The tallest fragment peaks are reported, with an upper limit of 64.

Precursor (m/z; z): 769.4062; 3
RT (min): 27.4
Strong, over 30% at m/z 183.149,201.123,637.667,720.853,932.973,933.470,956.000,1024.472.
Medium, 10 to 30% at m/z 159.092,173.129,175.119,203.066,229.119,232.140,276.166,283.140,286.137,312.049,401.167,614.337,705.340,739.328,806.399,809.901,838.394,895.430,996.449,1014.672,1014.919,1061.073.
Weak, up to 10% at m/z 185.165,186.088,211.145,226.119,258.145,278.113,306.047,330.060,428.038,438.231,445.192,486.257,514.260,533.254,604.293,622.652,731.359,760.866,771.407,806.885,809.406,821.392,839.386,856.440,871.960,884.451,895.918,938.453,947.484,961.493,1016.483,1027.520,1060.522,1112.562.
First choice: NAPIPASSLSILDAAGVDPDRAR [90%]
Chemical formula: C98H164N30O34
Precursor mass error: -2.5 ppm
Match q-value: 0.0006
Protein match: Zn-dependent protease TldD (CCNA_03522, A0A0H3CDI5)
Organism: Caulobacter vibrioides
Identified fragments: 956.000 [y19++], 614.337 [y5], 283.140 [b3], 1061.073 [y21++], 175.119 [y1], 871.960 [y17++], 1027.520 [y10], 186.088 [b2], 947.484 [y19-NH3++]
Probable second peptide in the scan: DLDGIWVEGDAGYK (2+), giving 229.119 [b2], 401.167 [b4], 739.328 [y7], 838.394 [y8], 1024.472 [y9]

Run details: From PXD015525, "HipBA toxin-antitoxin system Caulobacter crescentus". Sample organism: Caulobacter vibrioides NA1000. Conditions of this sample: strain: NA1000; material: cells; genotype: wild type; time: exponential phase; medium: PYE; extract: SCX fraction, IMAC phosphopeptide enrichment. The peptides result from digestion with trypsin. Tandem mass spectra were obtained on Q Exactive by means of HCD fragmentation.